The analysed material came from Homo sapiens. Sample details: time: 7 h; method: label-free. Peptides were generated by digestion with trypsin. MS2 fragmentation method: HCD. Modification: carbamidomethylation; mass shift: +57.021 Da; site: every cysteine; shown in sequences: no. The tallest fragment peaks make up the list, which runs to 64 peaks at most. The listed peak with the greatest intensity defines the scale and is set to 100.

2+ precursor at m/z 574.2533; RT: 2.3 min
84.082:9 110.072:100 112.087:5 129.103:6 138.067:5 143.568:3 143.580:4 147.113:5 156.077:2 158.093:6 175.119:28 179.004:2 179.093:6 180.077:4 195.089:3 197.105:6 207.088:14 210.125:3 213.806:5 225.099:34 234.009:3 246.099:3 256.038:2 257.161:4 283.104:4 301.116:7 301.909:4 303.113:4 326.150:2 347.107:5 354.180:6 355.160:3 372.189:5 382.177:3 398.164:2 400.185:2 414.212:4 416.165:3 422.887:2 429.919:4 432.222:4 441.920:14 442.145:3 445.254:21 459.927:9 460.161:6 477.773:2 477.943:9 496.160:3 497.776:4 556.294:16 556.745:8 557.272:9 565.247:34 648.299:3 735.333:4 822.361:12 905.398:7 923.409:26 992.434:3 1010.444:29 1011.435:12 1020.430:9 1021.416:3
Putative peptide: HSTSSSEQER
Estimated probability: 99%
Other contenders: none
Modifications: none | Error: +1.7 ppm | Bonds covered: 7 of 9 | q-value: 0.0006 | From protein: Tyrosine-protein kinase Fes/Fps (FES, P07332) | Protein positions: 407-416 | Order not fixed by the main ion series: S6-E7, Q8-E9
Assignments: 110.072 is Imm-H; 225.099 is b2; 565.247 is parent-H2O++; 1010.444 is y9; 175.119 is y1; 923.409 is y8; 207.088 is b2-H2O; 822.361 is y7; 905.398 is y8-H2O; 197.105 is a2; 158.093 is y1-NH3; 112.087 is Imm-R-NH3; 432.222 is y3; 735.333 is y6; 414.212 is y3-H2O; 648.299 is y5; 992.434 is y9-H2O; 326.150 is b3